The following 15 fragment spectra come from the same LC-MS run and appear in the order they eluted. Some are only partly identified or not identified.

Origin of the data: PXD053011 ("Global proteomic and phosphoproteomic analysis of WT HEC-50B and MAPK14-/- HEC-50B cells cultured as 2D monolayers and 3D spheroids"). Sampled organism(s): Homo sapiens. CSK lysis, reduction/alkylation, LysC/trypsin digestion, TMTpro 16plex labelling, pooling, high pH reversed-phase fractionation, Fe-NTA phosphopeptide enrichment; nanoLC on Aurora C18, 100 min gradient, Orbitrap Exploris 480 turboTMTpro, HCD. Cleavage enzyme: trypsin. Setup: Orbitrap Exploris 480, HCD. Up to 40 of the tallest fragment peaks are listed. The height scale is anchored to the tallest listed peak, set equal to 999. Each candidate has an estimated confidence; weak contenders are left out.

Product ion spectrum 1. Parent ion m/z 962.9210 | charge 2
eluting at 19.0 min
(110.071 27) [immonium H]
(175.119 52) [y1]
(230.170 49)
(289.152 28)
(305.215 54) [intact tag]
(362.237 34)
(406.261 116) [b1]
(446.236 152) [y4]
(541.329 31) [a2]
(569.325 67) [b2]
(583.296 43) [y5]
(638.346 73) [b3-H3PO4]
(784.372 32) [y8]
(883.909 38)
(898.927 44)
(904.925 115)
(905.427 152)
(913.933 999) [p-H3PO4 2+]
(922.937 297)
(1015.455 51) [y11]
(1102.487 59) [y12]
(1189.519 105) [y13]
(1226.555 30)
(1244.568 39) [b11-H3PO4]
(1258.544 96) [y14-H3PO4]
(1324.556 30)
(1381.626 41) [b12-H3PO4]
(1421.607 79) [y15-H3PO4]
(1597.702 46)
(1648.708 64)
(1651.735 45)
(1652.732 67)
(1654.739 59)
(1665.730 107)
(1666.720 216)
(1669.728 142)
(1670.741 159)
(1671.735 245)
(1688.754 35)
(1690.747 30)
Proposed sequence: [TMTpro]-TYS[Phospho]SSGSSGGSHPSSR 98%
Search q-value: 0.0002

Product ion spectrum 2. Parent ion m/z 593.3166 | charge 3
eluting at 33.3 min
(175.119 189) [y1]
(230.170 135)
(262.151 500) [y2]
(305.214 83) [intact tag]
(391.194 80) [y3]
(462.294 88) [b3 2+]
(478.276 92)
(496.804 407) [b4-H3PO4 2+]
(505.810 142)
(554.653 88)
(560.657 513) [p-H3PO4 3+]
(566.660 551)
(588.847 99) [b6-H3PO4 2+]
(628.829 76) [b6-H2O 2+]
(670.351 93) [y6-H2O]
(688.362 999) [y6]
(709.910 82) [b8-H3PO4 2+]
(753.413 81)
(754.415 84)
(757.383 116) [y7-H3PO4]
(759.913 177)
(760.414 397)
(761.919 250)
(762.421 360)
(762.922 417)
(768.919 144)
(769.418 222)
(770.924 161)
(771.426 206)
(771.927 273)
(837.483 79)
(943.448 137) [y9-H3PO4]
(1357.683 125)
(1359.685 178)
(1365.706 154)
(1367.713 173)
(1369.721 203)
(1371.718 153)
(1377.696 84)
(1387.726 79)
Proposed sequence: [TMTpro]-K[TMTpro]GES[Phospho]PSLESR 99%
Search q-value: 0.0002

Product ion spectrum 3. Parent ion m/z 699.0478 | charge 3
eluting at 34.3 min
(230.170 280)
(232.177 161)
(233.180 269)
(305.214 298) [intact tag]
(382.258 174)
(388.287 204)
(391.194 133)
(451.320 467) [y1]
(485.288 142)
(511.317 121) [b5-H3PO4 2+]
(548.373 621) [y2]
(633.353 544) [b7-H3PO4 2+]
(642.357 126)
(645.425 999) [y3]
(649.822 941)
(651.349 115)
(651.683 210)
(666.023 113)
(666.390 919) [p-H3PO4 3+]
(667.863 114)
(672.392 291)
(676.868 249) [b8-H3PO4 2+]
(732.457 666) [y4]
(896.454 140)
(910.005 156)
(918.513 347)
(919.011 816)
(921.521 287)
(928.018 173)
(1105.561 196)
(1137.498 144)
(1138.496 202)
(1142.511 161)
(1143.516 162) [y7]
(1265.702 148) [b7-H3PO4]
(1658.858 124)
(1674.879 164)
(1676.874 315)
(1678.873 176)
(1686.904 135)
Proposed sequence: [TMTpro]-GTK[TMTpro]GS[Phospho]EDSPPK[TMTpro] 80%; else [TMTpro]-GT[Phospho]K[TMTpro]GSEDSPPK[TMTpro] 15%
Too few site-determining ions to place the modification firmly.

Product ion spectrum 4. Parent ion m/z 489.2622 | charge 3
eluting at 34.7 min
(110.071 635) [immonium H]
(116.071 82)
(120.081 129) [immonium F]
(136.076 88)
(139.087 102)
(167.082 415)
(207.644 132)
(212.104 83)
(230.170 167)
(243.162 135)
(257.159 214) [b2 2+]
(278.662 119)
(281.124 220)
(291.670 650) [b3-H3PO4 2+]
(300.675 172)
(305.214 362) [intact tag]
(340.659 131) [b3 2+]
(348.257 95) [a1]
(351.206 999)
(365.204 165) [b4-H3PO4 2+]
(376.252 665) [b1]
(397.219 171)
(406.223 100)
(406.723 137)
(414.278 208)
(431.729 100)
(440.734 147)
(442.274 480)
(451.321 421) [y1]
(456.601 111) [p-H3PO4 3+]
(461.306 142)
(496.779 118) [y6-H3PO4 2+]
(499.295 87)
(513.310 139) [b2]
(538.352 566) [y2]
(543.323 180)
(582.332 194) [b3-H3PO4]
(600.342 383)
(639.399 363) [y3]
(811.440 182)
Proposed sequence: [TMTpro]-AHS[Phospho]FTSK[TMTpro] 95%

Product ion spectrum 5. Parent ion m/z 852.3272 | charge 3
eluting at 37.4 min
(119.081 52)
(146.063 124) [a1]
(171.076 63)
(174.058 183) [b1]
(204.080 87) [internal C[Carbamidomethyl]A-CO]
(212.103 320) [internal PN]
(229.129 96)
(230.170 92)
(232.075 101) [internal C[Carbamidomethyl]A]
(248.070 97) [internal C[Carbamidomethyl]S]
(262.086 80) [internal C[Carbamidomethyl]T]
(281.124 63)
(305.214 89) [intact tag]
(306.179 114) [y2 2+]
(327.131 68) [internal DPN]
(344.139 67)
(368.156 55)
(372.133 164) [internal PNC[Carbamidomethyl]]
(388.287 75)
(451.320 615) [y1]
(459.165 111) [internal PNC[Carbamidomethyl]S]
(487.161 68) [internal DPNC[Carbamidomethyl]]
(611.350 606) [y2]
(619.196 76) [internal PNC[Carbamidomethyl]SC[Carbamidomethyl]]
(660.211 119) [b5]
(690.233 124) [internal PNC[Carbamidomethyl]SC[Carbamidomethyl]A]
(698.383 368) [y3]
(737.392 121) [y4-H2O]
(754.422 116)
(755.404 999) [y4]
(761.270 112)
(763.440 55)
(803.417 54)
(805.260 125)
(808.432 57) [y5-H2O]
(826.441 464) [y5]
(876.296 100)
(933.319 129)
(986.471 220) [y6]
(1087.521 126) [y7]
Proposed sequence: [Acetyl]-MDPNC[Carbamidomethyl]SC[Carbamidomethyl]AAGDSC[Carbamidomethyl]TC[Carbamidomethyl]AGSC[Carbamidomethyl]K[TMTpro] 90%
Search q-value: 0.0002

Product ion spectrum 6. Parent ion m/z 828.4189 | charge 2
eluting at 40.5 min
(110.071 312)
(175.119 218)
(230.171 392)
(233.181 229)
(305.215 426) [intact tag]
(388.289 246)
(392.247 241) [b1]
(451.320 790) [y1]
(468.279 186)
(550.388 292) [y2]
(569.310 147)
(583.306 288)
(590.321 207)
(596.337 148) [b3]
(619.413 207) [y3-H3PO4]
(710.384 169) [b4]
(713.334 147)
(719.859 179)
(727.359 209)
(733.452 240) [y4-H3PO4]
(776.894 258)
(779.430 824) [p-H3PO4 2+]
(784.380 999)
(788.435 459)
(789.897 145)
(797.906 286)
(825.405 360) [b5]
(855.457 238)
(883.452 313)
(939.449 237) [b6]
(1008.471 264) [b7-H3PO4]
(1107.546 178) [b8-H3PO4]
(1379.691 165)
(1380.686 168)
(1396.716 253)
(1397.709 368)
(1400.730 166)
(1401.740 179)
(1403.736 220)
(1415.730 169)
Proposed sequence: [TMTpro]-SGFNDNS[Phospho]VK[TMTpro] 99%
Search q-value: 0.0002

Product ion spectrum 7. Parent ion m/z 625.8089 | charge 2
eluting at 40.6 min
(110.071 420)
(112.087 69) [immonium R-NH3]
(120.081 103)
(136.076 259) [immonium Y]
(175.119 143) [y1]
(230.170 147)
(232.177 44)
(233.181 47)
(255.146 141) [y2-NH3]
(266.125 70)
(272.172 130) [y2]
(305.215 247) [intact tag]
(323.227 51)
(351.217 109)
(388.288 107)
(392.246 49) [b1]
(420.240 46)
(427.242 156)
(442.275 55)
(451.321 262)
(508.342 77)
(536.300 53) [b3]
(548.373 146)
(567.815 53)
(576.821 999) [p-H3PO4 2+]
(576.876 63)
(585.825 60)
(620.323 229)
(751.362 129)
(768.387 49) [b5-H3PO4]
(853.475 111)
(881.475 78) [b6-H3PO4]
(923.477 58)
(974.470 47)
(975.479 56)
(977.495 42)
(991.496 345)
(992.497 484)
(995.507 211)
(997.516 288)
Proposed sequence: [TMTpro]-SGSYS[Phospho]LPR 95%

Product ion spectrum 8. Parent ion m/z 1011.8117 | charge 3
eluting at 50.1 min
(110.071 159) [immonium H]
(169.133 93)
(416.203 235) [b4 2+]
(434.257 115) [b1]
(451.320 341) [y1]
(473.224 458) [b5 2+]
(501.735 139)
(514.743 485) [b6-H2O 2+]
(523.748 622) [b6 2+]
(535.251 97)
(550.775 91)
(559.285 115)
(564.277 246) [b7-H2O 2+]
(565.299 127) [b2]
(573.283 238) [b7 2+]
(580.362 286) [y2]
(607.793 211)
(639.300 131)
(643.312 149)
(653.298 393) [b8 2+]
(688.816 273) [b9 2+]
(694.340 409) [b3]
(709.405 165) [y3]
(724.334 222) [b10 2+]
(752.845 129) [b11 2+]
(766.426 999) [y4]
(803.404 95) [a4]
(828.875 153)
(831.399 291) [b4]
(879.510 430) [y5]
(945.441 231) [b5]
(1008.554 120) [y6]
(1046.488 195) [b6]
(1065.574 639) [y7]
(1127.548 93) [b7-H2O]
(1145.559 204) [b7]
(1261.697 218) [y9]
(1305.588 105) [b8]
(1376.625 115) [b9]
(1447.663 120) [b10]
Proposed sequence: [TMTpro]-EMEHNTVC[Carbamidomethyl]AAGTS[Phospho]PVGEIGEEK[TMTpro] 90%; else [TMTpro]-EMEHNTVC[Carbamidomethyl]AAGT[Phospho]SPVGEIGEEK[TMTpro] 5%
Too few site-determining ions to place the modification firmly.

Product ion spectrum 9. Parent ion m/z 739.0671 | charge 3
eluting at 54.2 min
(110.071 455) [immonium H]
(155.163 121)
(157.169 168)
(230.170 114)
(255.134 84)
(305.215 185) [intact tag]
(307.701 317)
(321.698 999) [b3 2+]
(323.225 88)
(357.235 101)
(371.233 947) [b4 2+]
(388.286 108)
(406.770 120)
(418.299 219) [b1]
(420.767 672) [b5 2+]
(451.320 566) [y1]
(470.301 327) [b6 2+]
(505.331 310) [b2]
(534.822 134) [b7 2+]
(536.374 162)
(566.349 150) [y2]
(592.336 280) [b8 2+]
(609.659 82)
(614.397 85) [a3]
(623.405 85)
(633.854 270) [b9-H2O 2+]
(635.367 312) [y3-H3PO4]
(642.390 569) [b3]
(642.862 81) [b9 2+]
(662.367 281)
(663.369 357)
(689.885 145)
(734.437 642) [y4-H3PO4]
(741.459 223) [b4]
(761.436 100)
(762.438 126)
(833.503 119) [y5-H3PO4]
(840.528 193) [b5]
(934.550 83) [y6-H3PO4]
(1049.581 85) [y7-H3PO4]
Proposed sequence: [TMTpro]-ISHVVVEDTVVS[Phospho]DK[TMTpro] 99%
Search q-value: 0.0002

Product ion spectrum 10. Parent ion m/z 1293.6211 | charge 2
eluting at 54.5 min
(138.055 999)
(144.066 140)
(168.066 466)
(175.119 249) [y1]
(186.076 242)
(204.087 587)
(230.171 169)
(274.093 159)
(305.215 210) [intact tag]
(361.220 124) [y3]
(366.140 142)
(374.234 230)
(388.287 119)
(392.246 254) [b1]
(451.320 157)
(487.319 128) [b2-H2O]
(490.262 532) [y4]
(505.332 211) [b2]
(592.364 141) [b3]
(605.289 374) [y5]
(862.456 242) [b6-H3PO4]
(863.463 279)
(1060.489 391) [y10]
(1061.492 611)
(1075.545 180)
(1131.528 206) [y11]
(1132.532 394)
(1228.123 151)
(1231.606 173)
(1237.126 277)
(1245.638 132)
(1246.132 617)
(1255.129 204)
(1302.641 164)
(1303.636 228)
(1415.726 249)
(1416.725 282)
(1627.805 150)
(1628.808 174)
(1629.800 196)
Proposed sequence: [TMTpro]-SISS[Phospho]SNPDLAVAPGSVDDEVSR 45%; else [TMTpro]-SISSS[Phospho]NPDLAVAPGSVDDEVSR 40%
Too few site-determining ions to place the modification firmly.

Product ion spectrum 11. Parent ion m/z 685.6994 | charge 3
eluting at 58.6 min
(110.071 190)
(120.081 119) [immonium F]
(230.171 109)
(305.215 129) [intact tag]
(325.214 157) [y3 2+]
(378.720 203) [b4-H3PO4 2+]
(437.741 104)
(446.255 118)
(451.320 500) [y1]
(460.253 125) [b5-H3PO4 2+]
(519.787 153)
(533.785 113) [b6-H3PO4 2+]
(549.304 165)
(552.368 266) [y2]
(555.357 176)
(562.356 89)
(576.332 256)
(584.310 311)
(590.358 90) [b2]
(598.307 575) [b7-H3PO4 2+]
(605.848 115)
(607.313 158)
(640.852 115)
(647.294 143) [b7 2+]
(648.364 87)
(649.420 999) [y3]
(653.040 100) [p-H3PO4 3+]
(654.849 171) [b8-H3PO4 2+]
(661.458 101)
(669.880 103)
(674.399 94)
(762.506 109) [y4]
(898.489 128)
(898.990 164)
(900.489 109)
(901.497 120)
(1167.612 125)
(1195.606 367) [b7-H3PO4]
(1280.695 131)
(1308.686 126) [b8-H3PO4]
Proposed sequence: [TMTpro]-REPS[Phospho]YFEIPTK[TMTpro] 99%

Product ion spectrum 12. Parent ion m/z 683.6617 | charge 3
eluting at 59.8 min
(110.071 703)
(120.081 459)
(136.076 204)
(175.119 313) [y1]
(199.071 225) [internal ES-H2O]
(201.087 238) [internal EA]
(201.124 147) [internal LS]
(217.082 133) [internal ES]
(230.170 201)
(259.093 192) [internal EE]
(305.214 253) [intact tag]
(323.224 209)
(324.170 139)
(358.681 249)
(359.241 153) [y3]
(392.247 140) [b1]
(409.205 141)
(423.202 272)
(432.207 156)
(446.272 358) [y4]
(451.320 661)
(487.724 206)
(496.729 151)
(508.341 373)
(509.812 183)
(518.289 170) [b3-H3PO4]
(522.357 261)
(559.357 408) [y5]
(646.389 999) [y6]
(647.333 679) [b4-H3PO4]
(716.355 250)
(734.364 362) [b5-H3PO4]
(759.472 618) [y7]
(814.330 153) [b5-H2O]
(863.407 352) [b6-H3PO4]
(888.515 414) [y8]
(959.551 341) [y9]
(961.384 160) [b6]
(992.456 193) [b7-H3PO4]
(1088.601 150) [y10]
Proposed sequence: [TMTpro]-SGS[Phospho]ESEEAELSLSLAR 95%
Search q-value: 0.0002

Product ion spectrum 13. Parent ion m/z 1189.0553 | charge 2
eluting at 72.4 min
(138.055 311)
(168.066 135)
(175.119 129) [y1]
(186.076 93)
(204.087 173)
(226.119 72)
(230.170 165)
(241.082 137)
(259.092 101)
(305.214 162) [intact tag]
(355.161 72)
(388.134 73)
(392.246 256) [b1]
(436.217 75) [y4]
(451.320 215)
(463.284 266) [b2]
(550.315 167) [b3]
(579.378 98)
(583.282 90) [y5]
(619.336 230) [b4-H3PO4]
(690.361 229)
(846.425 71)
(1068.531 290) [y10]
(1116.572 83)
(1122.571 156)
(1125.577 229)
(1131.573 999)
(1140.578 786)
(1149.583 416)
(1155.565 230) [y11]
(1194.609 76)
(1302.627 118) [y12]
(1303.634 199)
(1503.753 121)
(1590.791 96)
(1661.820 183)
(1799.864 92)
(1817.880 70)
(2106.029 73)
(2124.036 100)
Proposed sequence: [TMTpro]-SASS[Phospho]ASSLFSPSSTLFSSSR 45%; else [TMTpro]-SASSAS[Phospho]SLFSPSSTLFSSSR 25%; else [TMTpro]-SASSASS[Phospho]LFSPSSTLFSSSR 15%
Too few site-determining ions to place the modification firmly.

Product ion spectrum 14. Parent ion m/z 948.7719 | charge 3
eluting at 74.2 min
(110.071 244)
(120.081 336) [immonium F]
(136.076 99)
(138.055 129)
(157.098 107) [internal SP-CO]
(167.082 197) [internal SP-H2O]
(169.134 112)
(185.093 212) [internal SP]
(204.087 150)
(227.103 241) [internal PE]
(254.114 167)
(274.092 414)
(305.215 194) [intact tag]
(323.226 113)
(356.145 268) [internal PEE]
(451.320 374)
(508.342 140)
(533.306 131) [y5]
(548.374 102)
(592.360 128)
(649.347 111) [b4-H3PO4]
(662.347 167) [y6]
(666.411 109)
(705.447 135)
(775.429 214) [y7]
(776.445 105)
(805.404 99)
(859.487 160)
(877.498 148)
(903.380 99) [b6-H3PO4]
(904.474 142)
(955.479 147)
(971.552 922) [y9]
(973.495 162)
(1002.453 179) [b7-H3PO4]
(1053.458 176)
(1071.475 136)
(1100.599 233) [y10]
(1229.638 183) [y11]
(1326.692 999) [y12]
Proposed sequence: [TMTpro]-STS[Phospho]SSS[Phospho]VSPSFPEEPVLEAVSTR 10%; else [TMTpro]-S[Phospho]TSSSS[Phospho]VSPSFPEEPVLEAVSTR 10%; else [TMTpro]-S[Phospho]TSSS[Phospho]SVSPSFPEEPVLEAVSTR 10%; else [TMTpro]-STS[Phospho]SS[Phospho]SVSPSFPEEPVLEAVSTR 10%
Too few site-determining ions to place the modification firmly.

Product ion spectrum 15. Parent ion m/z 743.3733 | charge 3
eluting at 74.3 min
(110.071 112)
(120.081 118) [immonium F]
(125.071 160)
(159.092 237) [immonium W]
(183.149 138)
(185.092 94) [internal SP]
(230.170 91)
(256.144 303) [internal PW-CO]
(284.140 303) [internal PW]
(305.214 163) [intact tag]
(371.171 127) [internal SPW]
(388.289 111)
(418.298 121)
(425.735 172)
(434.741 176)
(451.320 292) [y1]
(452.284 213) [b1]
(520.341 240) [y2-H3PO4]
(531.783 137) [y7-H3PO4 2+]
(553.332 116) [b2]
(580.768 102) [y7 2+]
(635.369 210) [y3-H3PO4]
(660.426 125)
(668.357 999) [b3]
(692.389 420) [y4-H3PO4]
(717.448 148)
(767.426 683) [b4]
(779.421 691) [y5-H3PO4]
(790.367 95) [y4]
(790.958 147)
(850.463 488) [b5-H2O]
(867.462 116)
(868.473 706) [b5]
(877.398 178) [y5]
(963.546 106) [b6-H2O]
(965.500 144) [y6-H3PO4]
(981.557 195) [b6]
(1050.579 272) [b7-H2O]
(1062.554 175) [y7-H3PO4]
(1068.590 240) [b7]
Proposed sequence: [TMTpro]-FTDVTLSPWSGDS[Phospho]K[TMTpro] 99%
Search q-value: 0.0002